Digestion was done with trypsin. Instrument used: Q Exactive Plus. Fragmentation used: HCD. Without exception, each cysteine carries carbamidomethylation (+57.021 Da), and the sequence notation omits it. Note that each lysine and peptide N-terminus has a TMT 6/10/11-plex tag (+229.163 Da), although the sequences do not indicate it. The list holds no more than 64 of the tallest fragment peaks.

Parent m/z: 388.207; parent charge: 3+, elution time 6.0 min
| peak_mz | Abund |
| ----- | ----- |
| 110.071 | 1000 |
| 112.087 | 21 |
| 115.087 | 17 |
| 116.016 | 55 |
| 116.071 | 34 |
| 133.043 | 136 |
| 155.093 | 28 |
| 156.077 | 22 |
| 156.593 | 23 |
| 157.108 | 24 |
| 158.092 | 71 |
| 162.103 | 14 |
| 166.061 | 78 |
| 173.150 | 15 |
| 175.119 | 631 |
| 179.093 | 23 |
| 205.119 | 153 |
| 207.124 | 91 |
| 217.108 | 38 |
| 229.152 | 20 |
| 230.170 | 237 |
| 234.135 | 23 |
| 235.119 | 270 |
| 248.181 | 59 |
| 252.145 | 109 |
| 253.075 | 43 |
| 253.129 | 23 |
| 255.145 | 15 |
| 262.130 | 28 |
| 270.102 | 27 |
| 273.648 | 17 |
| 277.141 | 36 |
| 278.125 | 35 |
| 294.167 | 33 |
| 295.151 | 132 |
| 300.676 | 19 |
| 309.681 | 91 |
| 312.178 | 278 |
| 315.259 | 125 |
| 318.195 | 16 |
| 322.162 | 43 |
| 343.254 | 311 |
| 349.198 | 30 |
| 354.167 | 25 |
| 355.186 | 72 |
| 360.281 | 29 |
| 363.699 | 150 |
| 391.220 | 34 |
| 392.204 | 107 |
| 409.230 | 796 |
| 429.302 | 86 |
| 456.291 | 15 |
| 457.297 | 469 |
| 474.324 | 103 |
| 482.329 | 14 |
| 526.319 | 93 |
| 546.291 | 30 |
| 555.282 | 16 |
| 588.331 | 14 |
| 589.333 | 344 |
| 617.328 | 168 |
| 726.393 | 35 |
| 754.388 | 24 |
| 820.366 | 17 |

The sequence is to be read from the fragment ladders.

With m/z 388.207 and charge 3+, the precursor has a neutral mass of 1161.599 Da.

y ions: C-terminus first, starting mass water plus a proton (19.018):
y1 175.119: +156.101 = R
y2 312.178: +137.059 = H
y3 409.230: +97.052 = P
y4 546.291: +137.061 = H
y6 820.366: +274.075 = perhaps C(+57.02) + N (order unknown)
Delta mass, final y ion to intact peptide (MH+): 342.24 = L/I with the terminal +229.16

b ions: N-terminus first, starting mass one proton (1.007):
b1 343.254: +342.247 = L/I with the terminal +229.16
b2 457.297: +114.043 = N
b3 617.328: +160.031 = C(+57.02)
b4 754.388: +137.060 = H
Remaining mass between the last b ion and MH+ - H2O: 390.21 = a gap (residues unknown)

Matched peptide: LNCHPHR. Calculated mass: 1161.603 Da. Note that the steps do not separate L from I.

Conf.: high, 99%
Peaks accounted for: 110.071 immonium H | 409.230 y3 | 175.119 y1 | 457.297 b2 | 589.333 a3 | 343.254 b1 | 312.178 y2 | 235.119 int(HP) | 230.170 tag ion | 617.328 b3 | 205.119 y3 2+ | 133.043 immonium C(cam) | 295.151 y2-NH3 | 315.259 a1 | 392.204 y3-NH3 | 207.124 int(HP-CO) | 429.302 a2 | 158.092 y1-NH3 | 726.393 a4 | 391.220 y3-H2O | 294.167 y2-H2O | 546.291 y4 | 157.108 y1-H2O | 754.388 b4 | 156.593 y2 2+ | 112.087 immonium R-NH3 | 820.366 y6 | 273.648 y4 2+